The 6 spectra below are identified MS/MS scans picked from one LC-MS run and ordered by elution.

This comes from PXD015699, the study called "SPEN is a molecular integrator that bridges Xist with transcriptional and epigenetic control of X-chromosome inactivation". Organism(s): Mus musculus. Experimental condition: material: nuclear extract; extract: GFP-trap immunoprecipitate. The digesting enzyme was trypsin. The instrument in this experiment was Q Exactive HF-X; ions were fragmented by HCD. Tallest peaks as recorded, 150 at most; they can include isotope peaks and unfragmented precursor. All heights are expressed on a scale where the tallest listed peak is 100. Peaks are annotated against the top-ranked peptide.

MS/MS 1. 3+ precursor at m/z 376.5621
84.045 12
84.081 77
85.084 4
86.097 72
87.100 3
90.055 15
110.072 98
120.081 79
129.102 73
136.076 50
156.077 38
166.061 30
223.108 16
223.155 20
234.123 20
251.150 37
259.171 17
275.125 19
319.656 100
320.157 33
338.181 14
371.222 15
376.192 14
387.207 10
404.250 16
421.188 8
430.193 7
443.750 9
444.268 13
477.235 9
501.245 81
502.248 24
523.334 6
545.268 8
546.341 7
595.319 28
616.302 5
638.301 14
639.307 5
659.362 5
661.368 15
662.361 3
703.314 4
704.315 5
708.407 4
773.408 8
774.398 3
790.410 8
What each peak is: 659.362 [y5] | 773.408 [y6 +N] | 387.207 [y6^2+] | 443.750 [y7^2+ +I] | 84.045 [Q-NH3 immonium] | 84.081 [K-NH3 immonium] | 86.097 [L/I immonium] | 85.084 [K-NH3 immonium isotope] | 87.100 [L/I immonium isotope]
Call: KIINQMKPR
Estimated probability: 90%

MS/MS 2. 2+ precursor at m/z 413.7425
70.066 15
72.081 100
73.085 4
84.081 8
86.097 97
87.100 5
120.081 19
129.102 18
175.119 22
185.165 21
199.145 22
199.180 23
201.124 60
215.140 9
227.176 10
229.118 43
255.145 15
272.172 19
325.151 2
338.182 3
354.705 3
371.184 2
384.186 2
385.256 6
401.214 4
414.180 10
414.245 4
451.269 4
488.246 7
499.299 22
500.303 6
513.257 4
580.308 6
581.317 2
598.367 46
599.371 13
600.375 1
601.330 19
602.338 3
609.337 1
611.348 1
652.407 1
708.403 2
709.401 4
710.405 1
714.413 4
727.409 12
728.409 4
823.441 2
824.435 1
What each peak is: 175.119 [y1 +R] | 272.172 [y2 +P] | 385.256 [y3 +I] | 499.299 [y4 +N] | 598.367 [y5 +V] | 727.409 [y6 +E] | 229.118 [b2 +VE] | 255.145 [y2-NH3] | 709.401 [y6-H2O] | 201.124 [a2] | 70.066 [P immonium] | 72.081 [V immonium] | 86.097 [L/I immonium] | 73.085 [V immonium isotope] | 87.100 [L/I immonium isotope] | 500.303 [y4 isotope] | 599.371 [y5 isotope] | 600.375 [y5 2nd isotope] | 710.405 [y6-H2O isotope] | 728.409 [y6 isotope]
Call: VEVNIPR
Estimated probability: 99%

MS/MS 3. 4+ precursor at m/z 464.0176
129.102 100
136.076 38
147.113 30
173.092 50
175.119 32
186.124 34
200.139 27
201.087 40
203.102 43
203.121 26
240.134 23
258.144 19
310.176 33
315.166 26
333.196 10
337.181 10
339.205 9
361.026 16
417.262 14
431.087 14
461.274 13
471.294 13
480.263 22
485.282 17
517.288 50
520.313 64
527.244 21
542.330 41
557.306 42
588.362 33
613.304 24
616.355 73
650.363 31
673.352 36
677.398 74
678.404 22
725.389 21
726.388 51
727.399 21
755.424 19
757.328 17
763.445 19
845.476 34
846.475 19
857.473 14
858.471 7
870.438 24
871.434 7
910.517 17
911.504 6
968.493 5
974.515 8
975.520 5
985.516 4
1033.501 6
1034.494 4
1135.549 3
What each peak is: 147.113 [y1 +K] | 461.274 [y4 +KGE] | 673.352 [y6 +PD] | 337.181 [y6^2+] | 857.473 [y8 +AL] | 186.124 [b2 +KG] | 471.294 [b5 +TLA] | 542.330 [b6 +A] | 129.102 [y1-H2O] | 258.144 [y2-H2O] | 315.166 [y3-H2O] | 527.244 [internal PDKGE] | 858.471 [y8 isotope]
Call: KGTLAAVNIQALPDKGEK
Estimated probability: 90%

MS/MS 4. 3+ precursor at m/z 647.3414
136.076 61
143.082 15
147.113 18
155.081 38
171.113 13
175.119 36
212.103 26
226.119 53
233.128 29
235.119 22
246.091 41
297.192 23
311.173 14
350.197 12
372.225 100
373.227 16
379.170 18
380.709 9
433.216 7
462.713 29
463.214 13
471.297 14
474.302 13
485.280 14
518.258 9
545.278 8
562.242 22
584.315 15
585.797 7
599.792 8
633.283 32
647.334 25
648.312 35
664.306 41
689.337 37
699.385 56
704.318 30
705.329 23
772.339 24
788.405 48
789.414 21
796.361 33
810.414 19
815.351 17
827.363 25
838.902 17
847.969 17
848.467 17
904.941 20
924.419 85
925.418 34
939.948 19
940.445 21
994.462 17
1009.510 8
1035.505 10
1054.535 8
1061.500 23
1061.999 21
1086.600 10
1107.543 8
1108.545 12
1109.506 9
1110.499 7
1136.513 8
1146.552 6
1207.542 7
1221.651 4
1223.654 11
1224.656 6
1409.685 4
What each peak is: 147.113 [y1 +K] | 474.302 [y4 +AQK] | 1086.600 [y9] | 1223.654 [y10 +H] | 847.969 [y14^2+] | 246.091 [b2 +MN] | 848.467 [y14^2+ isotope] | 1224.656 [y10 isotope]
Call: MNMNILHQEELIAQKK
Estimated probability: 90%
Looks chimeric with: FSREEFPTLQAAGDQDK (3+), giving 562.242 [y5] | 633.283 [y6] | 704.318 [y7] | 796.361 [b6] | 994.462 [b8] | 1107.543 [b9]

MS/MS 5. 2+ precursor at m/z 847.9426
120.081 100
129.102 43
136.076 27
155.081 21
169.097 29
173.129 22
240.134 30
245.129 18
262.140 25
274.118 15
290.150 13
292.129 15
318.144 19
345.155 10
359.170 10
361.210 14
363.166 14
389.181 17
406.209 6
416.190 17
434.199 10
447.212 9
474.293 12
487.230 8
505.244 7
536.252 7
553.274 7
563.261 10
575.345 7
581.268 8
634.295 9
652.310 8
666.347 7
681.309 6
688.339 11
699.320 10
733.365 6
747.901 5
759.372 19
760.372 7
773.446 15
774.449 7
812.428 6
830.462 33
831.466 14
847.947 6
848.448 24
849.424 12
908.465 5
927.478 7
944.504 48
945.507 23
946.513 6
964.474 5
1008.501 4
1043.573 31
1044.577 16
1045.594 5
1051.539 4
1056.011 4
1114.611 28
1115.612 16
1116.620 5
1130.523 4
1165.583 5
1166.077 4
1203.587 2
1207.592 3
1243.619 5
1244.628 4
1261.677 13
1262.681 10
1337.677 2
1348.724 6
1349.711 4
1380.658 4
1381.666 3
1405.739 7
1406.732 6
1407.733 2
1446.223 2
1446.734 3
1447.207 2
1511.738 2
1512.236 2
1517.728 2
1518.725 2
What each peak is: 262.140 [y2 +DK] | 361.210 [y3 +V] | 474.293 [y4 +L] | 575.345 [y5 +T] | 773.446 [y7 +PT] | 830.462 [y8 +G] | 944.504 [y9 +N] | 1043.573 [y10 +V] | 1114.611 [y11 +A] | 1261.677 [y12 +F] | 1348.724 [y13 +S] | 1405.739 [y14 +G] | 812.428 [y16^2+ +AF] | 290.150 [b3 +AAF] | 434.199 [b5 +GS] | 581.268 [b6 +F] | 652.310 [b7 +A] | 129.102 [y1-H2O] | 927.478 [y9-NH3] | 666.347 [y13-NH3^2+] | 416.190 [b5-H2O] | 563.261 [b6-H2O] | 634.295 [b7-H2O] | 733.365 [b8-H2O] | 1203.587 [b13-H2O] | 406.209 [a5] | 553.274 [a6] | 847.947 [precursor^2+] | 155.081 [internal GP] | 274.118 [internal FGS-H2O] | 292.129 [internal FGS] | 363.166 [internal AFGS] | 120.081 [F immonium] | 774.449 [y7 isotope] | 831.466 [y8 isotope] | 945.507 [y9 isotope] | 946.513 [y9 2nd isotope] | 1044.577 [y10 isotope] | 1115.612 [y11 isotope] | 1116.620 [y11 2nd isotope] | 1262.681 [y12 isotope] | 1406.732 [y14 isotope] | 1407.733 [y14 2nd isotope]
Call: AAFGSFAVNGPTTLVDK
Estimated probability: 99%

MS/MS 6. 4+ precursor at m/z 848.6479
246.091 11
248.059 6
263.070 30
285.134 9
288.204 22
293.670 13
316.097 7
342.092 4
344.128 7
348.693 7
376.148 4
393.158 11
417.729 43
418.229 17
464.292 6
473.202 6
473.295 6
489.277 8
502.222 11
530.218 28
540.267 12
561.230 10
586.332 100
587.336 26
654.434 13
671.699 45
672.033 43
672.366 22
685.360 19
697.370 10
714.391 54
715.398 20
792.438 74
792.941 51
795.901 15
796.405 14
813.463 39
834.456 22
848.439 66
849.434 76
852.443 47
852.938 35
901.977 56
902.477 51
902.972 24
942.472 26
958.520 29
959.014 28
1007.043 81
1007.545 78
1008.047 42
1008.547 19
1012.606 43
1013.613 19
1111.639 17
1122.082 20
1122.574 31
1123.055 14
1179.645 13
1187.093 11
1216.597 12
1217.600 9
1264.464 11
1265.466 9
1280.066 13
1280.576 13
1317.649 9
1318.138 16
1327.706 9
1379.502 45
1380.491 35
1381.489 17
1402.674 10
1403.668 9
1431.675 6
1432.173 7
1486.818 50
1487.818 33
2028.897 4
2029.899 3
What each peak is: 834.456 [y7] | 417.729 [y7^2+] | 795.901 [y13^2+] | 852.443 [y14^2+ +L] | 901.977 [y15^2+ +V] | 958.520 [y16^2+ +L] | 1007.043 [y17^2+ +P] | 671.699 [y17^3+] | 1122.082 [y19^2+ +DD] | 1317.649 [y22^2+ +DFE] | 1431.675 [y24^2+ +PM] | 246.091 [b2 +NM] | 393.158 [b3 +F] | 530.218 [b4 +H] | 1264.464 [b10] | 1379.502 [b11 +D] | 1216.597 [y10-H2O] | 502.222 [a4] | 285.134 [internal FH] | 344.128 [internal PMD] | 418.229 [y7^2+ isotope] | 672.033 [y17^3+ isotope] | 672.366 [y17^3+ 2nd isotope] | 796.405 [y13^2+ isotope] | 852.938 [y14^2+ isotope] | 902.477 [y15^2+ isotope] | 902.972 [y15^2+ 2nd isotope] | 959.014 [y16^2+ isotope] | 1007.545 [y17^2+ isotope] | 1008.047 [y17^2+ 2nd isotope] | 1008.547 [y17^2+ 3rd isotope] | 1122.574 [y19^2+ isotope] | 1217.600 [y10-H2O isotope] | 1265.466 [b10 isotope] | 1432.173 [y24^2+ isotope]
Call: NMFHPMDFEDDPLVLNEIREDLRVECSK
Estimated probability: 90%